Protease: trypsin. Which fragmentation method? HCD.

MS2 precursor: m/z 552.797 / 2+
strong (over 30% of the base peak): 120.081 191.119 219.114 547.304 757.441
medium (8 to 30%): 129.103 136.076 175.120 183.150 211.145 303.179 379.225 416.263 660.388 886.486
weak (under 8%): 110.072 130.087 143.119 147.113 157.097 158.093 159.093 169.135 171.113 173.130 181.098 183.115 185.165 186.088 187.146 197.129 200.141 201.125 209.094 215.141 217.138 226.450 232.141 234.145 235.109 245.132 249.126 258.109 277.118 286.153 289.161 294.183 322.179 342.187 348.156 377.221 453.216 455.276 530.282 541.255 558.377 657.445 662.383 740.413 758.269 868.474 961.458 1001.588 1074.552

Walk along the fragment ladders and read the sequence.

The precursor ion (m/z 552.797, charge 2+) has a neutral mass of 1103.579 Da.

The y ions, taken from the C-terminus, build up from water plus a proton (19.018):
y1 175.120: +156.102 = R
y2 232.141: +57.021 = G
y3 303.179: +71.038 = A
y4 416.263: +113.084 = L/I
y5 547.304: +131.041 = M
y6 660.388: +113.084 = L/I
y7 757.441: +97.053 = P
y8 886.486: +129.045 = E
Last y ion to whole peptide (MH+): 218.10 = a gap that may be A + F (this step gives no order)

Series: b; read from: N-terminus; start: a proton (1.007):
b2 219.114: +218.107 = a gap that may be A + F (this step gives no order)
b3 348.156: +129.042 = E

Partial sequence: [218.107 Da]EPLMLAGR. Read L as L or I.

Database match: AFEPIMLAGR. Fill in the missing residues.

The gap of 218.107 is AF, calculated 218.106.
Its calculated mass is 1103.580 Da, and the precursor gives 1103.579.

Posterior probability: 99%
Interpreted peaks:
120.08,F immonium
158.09,y1-NH3
175.12,y1
183.15,internal-PI-CO
191.12,a2
211.15,internal-PI
217.14,internal-IM-CO
219.11,b2
232.14,y2
245.13,internal-IM
249.13,internal-FE-CO
277.12,internal-FE
286.15,y3-NH3
303.18,y3
342.19,internal-PIM
348.16,b3
379.23,y7^2+
416.26,y4
530.28,y5-NH3
547.30,y5
660.39,y6
740.41,y7-NH3
757.44,y7
868.47,y8-H2O
886.49,y8